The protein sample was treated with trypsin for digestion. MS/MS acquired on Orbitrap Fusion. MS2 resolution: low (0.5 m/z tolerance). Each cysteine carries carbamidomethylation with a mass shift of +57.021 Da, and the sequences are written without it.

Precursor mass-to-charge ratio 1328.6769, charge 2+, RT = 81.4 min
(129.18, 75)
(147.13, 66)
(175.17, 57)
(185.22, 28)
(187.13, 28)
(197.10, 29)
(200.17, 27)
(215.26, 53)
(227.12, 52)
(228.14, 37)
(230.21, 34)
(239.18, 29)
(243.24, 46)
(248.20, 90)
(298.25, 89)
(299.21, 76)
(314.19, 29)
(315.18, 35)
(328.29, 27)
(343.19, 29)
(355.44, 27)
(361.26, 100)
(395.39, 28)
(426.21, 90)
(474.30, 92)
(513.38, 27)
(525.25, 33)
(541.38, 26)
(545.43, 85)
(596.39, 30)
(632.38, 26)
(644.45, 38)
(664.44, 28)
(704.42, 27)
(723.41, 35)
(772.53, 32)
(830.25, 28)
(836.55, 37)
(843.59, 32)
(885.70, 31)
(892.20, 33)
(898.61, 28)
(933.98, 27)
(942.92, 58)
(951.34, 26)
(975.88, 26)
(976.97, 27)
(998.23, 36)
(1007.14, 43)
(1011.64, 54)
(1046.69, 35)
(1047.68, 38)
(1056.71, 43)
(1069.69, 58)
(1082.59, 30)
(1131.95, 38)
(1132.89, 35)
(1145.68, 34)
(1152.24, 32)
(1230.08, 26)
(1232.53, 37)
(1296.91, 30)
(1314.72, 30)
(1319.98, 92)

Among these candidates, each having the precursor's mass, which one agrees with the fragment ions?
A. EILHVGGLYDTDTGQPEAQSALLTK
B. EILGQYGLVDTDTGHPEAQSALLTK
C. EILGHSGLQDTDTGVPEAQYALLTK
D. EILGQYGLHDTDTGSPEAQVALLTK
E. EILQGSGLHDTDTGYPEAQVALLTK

D - EILGQYGLHDTDTGSPEAQVALLTK.

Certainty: 99%
Assigned peaks: y1-H2O (129.18), y1 (147.13), a2 (215.26), b2 (243.24), y2 (248.20), a3 (328.29), y3-H2O (343.19), y3 (361.26), b4-H2O (395.39), y4 (474.30), a5 (513.38), b5 (541.38), y5 (545.43), y6 (644.45), b6 (704.42), y7 (772.53), y8 (843.59), y17²⁺ (892.20), b18²⁺ (942.92), y19²⁺ (976.97), b19²⁺ (1007.14), b9 (1011.64), b20²⁺ (1056.71), y10 (1069.69), y13 (1314.72), prec-H2O²⁺ (1319.98)